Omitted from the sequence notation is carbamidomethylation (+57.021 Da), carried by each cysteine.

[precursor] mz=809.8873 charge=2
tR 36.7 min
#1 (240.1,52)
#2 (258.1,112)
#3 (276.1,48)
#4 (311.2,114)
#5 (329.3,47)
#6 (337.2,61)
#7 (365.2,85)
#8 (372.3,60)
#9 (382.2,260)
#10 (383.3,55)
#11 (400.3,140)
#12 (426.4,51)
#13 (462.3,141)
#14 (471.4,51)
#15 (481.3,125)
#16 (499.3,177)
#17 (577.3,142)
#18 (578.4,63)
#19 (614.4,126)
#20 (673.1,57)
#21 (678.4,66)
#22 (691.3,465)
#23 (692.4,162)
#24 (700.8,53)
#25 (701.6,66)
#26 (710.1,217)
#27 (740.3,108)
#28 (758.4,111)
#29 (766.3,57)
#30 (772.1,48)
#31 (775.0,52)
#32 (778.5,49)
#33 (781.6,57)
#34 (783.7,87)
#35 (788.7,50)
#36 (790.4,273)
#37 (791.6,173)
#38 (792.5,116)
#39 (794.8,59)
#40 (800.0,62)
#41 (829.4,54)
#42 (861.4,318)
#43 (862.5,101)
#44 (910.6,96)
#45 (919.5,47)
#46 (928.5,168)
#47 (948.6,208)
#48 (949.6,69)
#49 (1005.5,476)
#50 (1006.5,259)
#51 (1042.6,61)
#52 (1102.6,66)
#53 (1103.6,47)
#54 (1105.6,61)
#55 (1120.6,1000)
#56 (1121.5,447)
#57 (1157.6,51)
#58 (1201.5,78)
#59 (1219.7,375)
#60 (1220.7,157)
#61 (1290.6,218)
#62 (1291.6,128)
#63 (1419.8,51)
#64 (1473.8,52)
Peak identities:
b3-H2O: 240.1
b3: 258.1
y2: 276.1
b4-H2O: 311.2
b4: 329.3
a5: 372.3
b5-H2O: 382.2
b5: 400.3
y3: 462.3
a6: 471.4
b6-H2O: 481.3
b6: 499.3
y4: 577.3
y4 M+1: 578.4
b7: 614.4
y5: 691.3
y5 M+1: 692.4
y14-H2O^2+: 700.8
y14^2+: 710.1
b9-H2O: 740.3
b9: 758.4
y6: 790.4
y6 M+1: 791.6
b10: 829.4
y7: 861.4
y7 M+1: 862.5
b11-H2O: 910.6
b11: 928.5
y8: 948.6
y8 M+1: 949.6
y9: 1005.5
y9 M+1: 1006.5
b12: 1042.6
y10-H2O: 1102.6
y10: 1120.6
y10 M+1: 1121.5
b13: 1157.6
y11-H2O: 1201.5
y11: 1219.7
y11 M+1: 1220.7
y12: 1290.6
y12 M+1: 1291.6
Suggested sequence: SLGAAVDGSAVNDWEK (almost certain)
Modifications: none
Error: -2.1 ppm
Matched intensity: 85%
Bond coverage: 13 of 15
Order taken from the database: S1-L2, E15-K16

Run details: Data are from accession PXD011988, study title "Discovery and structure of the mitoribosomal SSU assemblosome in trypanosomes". The sample analysed here came from Trypanosoma brucei brucei TREU927. Sample details: strain: TREU927; material: affinity-purified mitoribosomal small subunit assembly intermediate. The digest was prepared with trypsin. MS/MS acquired on LTQ Orbitrap Elite. The fragment scans are low resolution (about ±0.5 m/z).